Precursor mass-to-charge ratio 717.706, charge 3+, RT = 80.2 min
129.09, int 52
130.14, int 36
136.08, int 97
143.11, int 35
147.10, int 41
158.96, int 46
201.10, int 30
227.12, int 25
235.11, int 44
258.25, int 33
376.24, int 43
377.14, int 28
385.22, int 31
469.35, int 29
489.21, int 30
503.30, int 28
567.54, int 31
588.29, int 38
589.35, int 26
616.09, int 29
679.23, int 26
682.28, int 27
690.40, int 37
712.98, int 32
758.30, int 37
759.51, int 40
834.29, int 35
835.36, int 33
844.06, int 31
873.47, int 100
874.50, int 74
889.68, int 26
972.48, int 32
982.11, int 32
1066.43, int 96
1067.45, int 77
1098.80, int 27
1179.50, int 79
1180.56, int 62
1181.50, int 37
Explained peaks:
mz,ion
147.10,y1
376.24,y3
489.21,y4
588.29,y5
758.30,y7
873.47,y8
972.48,y9
834.29,b8
469.35,b9^2
1066.43,b10
1179.50,b11
129.09,y1-18
1067.45,b10 M+1
1180.56,b11 M+1
Best candidate: KFGGTIDDCELVDGLVLTQK
Certainty: secure, 99%
Modified residues: none; Molecular formula: C94H155N23O32S; Intensity explained: 44%; Bond coverage: 10 of 19; Protein: T-complex protein 1 subunit delta (cct4.L, Q6GN66); Protein's organism: Xenopus laevis; Neutral mass: 2150.096 Da; Stretches of unproven order: K1-D8, G14-L15, T18-Q19

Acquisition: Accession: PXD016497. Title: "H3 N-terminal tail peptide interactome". The sample is from Xenopus laevis. Recorded for this sample: material: egg extract; extract: biotinylated H3.3 N-terminal tail peptide pull-down, streptavidin beads. Digestion protease: trypsin. How were the spectra acquired? On Orbitrap Fusion, using HCD. Expect fragment mass errors of up to 0.5 m/z.